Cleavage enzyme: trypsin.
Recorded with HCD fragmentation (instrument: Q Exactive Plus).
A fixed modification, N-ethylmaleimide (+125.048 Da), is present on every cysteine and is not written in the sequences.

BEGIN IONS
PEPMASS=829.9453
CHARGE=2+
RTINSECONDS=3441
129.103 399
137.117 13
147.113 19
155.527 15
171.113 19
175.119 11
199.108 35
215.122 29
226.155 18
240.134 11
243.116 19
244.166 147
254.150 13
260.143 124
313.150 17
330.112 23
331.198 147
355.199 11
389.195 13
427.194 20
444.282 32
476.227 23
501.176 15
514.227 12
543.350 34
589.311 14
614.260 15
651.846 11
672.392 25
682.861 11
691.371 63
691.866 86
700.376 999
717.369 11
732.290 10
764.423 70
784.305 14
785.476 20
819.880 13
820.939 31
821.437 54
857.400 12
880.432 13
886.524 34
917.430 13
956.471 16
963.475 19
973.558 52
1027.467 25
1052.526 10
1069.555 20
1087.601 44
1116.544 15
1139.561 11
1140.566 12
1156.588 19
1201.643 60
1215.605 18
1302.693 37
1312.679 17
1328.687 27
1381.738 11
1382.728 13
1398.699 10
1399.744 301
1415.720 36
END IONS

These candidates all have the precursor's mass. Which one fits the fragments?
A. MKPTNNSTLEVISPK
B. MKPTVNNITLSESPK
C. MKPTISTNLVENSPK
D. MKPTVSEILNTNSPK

A (MKPTNNSTLEVISPK). For the b and y ions, the match counts are 21 for A, 12 for B, 12 for C and 12 for D.

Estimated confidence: 99%
Labelled peaks: 147.113 y(1); 244.166 y(2); 331.198 y(3); 444.282 y(4); 543.350 y(5); 672.392 y(6); 785.476 y(7); 886.524 y(8); 973.558 y(9); 1087.601 y(10); 1201.643 y(11); 1302.693 y(12); 651.846 y(12)(2+); 1399.744 y(13); 700.376 y(13)(2+); 764.423 y(14)(2+); 260.143 b(2); 1116.544 b(10); 1215.605 b(11); 1328.687 b(12); 1415.720 b(13); 129.103 y(1)-H2O; 226.155 y(2)-H2O; 1381.738 y(13)-H2O; 1382.728 y(13)-NH3; 691.371 y(13)-H2O(2+); 691.866 y(13)-NH3(2+); 243.116 b(2)-NH3; 1398.699 b(13)-NH3; 820.939 parent-H2O(2+); 821.437 parent-NH3(2+); 171.113 internal-PT-CO; 199.108 internal-PT; 313.150 internal-PTN; 427.194 internal-PTNN; 514.227 internal-PTNNS